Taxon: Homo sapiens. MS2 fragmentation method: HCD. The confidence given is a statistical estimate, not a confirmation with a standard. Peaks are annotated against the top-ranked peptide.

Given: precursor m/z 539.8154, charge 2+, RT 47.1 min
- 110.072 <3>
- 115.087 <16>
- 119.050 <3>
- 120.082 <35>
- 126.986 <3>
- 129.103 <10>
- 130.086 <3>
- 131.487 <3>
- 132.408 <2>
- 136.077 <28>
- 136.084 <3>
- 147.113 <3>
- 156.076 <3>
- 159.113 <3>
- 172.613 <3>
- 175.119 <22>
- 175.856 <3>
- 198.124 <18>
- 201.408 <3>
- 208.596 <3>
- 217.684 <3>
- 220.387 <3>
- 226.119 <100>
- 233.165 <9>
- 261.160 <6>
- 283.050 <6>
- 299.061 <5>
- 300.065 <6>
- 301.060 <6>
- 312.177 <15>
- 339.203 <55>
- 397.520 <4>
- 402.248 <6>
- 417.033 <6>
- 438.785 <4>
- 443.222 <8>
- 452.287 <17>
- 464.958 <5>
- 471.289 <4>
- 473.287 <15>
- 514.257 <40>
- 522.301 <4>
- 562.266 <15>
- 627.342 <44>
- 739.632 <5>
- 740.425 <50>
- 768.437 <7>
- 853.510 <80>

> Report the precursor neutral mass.
Neutral mass: 1077.616 Da; formula: (m/z − 1.00728) × 2.

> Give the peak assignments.
ion	m/z
y1	175.119
y2	312.177
y3	443.222
y4	514.257
y5	627.342
y6	740.425
y7	853.510
b2	226.119
b3	339.203
b4	452.287
a2	198.124
H immonium	110.072

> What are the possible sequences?
PQLLLAMHR - 0.99